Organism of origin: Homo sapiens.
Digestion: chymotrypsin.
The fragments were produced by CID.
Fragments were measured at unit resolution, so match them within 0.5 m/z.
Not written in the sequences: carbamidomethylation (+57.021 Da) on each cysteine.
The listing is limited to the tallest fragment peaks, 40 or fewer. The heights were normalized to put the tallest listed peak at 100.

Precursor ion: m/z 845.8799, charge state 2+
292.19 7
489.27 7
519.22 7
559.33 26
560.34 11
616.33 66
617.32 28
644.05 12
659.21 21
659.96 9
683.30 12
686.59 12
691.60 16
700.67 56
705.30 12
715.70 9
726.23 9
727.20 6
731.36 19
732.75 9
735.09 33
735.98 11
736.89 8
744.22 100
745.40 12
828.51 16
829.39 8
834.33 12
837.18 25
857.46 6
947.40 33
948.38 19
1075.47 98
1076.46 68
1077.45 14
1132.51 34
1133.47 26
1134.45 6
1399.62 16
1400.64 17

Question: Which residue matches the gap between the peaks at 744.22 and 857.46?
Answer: The observed gap, 113.24, agrees with the residue mass of leucine or isoleucine (L/I), 113.08.

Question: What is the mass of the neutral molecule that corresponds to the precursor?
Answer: That works out to 1689.745 Da: (m/z − 1.00728) × 2.

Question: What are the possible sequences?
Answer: RCSDGEELQGPGLSW
Confidence in the match: 99%

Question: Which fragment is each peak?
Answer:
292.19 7 y2
489.27 7 unknown
519.22 7 b4
559.33 26 y5
560.34 11 y5 isotope
616.33 66 y6
617.32 28 y6 isotope
644.05 12 b12²⁺
659.21 21 unknown
659.96 9 unknown
683.30 12 unknown
686.59 12 unknown
691.60 16 unknown
700.67 56 b13²⁺
705.30 12 b6
715.70 9 unknown
726.23 9 unknown
727.20 6 unknown
731.36 19 unknown
732.75 9 unknown
735.09 33 unknown
735.98 11 unknown
736.89 8 unknown
744.22 100 y7
745.40 12 y7 isotope
828.51 16 unknown
829.39 8 unknown
834.33 12 b7
837.18 25 p-H2O²⁺
857.46 6 y8
947.40 33 b8
948.38 19 b8 isotope
1075.47 98 b9
1076.46 68 b9 isotope
1077.45 14 unknown
1132.51 34 b10
1133.47 26 b10 isotope
1134.45 6 unknown
1399.62 16 b13
1400.64 17 unknown